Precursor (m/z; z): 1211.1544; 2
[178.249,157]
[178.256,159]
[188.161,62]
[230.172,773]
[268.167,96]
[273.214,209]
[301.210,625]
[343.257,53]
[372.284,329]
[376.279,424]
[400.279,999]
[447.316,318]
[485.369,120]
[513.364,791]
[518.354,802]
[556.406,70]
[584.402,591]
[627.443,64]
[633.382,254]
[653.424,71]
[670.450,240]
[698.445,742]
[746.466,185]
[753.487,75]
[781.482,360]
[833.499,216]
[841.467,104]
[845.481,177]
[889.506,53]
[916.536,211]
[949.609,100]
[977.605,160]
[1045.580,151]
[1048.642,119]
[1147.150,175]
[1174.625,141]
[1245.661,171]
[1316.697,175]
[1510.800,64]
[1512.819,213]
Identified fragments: intact tag = 230.172 | int. PVA = 268.167 | a1 = 273.214 | b1 = 301.210 | a2 = 372.284 | y1 = 376.279 | b2 = 400.279 | y2 = 447.316 | a3 = 485.369 | b3 = 513.364 | y3 = 518.354 | a4 = 556.406 | b4 = 584.402 | y4 = 633.382 | a5 = 670.450 | b5 = 698.445 | y5 = 746.466 | b6-CH4SO = 781.482 | y6 = 833.499 | b6 = 845.481 | y7-CH4SO = 916.536 | b8-CH4SO = 977.605 | y8-CH4SO = 1045.580 | b9-CH4SO = 1048.642 | y9-CH4SO = 1174.625 | y10-CH4SO = 1245.661 | y11-CH4SO = 1316.697 | y13-CH4SO = 1512.819
Top candidate: [+229.1629]-AVLANM[+15.9949]PVAAEEM[+15.9949]SLDAAK[+229.1629]
Confidence: very high
Modifications: a TMT 6/10/11-plex tag on the N-terminus, oxidation on M6, oxidation on M13 and a TMT 6/10/11-plex tag on K19
Molecular formula: C98[13C]8H179N23[15N]2O34S2
Theoretical neutral mass: 2420.2697 Da
Precursor mass error: +10.1 ppm
Matched intensity: 89%
Bonds covered: 12 of 18

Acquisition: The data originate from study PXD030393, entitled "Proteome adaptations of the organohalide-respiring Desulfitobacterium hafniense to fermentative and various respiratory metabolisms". The biological material was derived from Desulfitobacterium hafniense DCB-2. The sample: strain: DCB-2; material: cells; extract: OFF-Gel peptide fraction; fraction: 01. enzyme=trypsin. MS instrument: Orbitrap Fusion Lumos | fragmentation: HCD.